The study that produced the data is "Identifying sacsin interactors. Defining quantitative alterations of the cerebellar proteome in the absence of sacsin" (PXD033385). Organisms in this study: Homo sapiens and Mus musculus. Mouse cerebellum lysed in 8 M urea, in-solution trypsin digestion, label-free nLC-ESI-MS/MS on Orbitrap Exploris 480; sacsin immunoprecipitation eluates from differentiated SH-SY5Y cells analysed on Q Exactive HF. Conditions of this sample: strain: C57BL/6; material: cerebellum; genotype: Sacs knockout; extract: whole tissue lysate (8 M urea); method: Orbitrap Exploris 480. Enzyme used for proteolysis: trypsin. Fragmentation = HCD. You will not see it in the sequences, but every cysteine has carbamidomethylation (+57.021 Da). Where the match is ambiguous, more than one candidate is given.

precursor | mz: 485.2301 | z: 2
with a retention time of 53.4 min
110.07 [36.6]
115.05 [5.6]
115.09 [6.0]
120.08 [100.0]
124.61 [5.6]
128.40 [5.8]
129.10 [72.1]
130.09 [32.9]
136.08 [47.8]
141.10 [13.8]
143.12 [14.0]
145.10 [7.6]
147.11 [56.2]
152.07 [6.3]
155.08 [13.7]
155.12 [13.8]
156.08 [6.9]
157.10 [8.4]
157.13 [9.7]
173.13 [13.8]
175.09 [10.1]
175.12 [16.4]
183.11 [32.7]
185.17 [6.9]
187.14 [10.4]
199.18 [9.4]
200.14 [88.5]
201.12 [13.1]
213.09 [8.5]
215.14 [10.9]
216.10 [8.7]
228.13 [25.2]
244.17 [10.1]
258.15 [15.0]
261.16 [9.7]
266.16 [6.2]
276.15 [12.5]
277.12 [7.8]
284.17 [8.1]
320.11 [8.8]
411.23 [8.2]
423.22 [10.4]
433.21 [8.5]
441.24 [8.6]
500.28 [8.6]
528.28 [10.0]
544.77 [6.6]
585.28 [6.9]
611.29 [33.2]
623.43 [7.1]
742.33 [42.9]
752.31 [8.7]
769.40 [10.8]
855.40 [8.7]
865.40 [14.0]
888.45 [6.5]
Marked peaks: 147.11 is y1+, 276.15 is y2+, 423.22 is y3+, 611.29 is y5+, 742.33 is y6+, 855.40 is y7+, 228.13 is b2+, 129.10 is y1-H2O+, 130.09 is y1-NH3+, 258.15 is y2-H2O+, 200.14 is a2+, 277.12 is internal FE, 320.11 is internal MGM, 120.08 is Imm-F
Leading candidate: NLMGMFEK
ID confidence: 99%
Modifications: none
Elemental formula: C42H68N10O12S2
Calculated monoisotopic mass: 968.4460 Da
Precursor mass error: -0.3 ppm
Share of listed intensity explained: 52%
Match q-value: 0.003
Cleavage: one end was not made by the enzyme
Stretches of unproven order: G4-M5